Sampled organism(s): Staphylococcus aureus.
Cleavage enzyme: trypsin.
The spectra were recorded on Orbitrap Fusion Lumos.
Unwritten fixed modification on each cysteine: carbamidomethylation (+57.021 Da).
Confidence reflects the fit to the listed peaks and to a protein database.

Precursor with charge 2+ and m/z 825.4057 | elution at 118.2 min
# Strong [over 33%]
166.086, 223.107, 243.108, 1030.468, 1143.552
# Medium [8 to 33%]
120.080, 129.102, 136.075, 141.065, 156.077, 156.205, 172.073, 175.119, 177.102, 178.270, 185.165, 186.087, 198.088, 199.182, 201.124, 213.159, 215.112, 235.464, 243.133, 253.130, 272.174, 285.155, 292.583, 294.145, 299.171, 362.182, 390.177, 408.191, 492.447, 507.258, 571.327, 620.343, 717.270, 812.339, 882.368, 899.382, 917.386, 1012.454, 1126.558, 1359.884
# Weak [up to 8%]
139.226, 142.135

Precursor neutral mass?
A neutral mass of 1648.797 Da follows from (m/z − 1.00728) × 2.

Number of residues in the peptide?
It has 16 residues.

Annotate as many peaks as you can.
223.11: y2 | 1030.47: b9 | 166.09: y1 | 1143.55: b10 | 243.11: internal GGAG | 120.08: imm(F) | 717.27: b6 | 899.38: b8-H2O | 1012.45: b9-H2O | 917.39: b8 | 186.09: internal GGA | 294.15: y3 | 408.19: y5 | 812.34: b7-H2O | 201.12: internal LS | 507.26: y6 | 185.17: internal LV-CO | 620.34: y7 | 213.16: internal LV | 285.16: internal VGGA

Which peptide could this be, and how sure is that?
EKDDNDLSILVGGAGF
Est. probability: 99%

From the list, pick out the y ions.
y1, y2, y3, y5, y6 and y7.

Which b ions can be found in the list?
b6, b8, b9 and b10.

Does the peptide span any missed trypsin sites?
Uncut after K2; total 1.